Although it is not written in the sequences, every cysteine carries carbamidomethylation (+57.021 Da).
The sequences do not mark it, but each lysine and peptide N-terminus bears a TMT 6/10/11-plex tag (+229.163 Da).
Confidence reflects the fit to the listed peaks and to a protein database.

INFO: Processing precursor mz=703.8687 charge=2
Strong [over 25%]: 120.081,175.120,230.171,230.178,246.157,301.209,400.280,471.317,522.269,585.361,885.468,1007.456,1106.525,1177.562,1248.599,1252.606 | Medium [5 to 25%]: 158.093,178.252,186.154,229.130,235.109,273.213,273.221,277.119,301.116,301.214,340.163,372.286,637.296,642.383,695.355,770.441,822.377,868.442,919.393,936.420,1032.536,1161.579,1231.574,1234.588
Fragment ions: y1+ +R 175.120, y2+ +A 246.157, y4+ +FE 522.269, y5+ +D 637.296, y7+ +GQ 822.377, y8+ +N 936.420, y9+ +A 1007.456, y10+ +V 1106.525, b1+ +A 301.209, b2+ +V 400.280, b3+ +A 471.317, b4+ +N 585.361, b5+ +G 642.383, b6+ +Q 770.441, b7+ +D 885.468, b8+ +F 1032.536, b9+ +E 1161.579, y1-NH3+ 158.093, y2-NH3+ 229.130, y8-NH3+ 919.393, b7-NH3+ 868.442, a1+ 273.213, a2+ 372.286, precursor-NH3++ 695.355, internal FE 277.119, internal GQD 301.116, imm(F) 120.081, tag ion 230.171
Proposed peptide: AVANGQDFEAR
Assignment confidence: 0.99
Competing matches: none in contention
Modifications: only the fixed ones; Formula: C57[13C]4H96N17[15N]O20; Share of listed intensity explained: 70%; Backbone bonds with an ion: 10 of 10; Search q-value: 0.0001; From protein: Iron-containing alcohol dehydrogenase (Dhaf_0514, B8FUT5); Position in protein: 234-244; Precursor neutral mass: 1405.723 Da; Residues the ladder does not order: none

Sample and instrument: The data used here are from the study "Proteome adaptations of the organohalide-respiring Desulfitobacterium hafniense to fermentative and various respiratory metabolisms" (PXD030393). The sample was taken from Desulfitobacterium hafniense DCB-2. Proteolysis: trypsin. Spectra were recorded on Orbitrap Fusion Lumos using HCD fragmentation.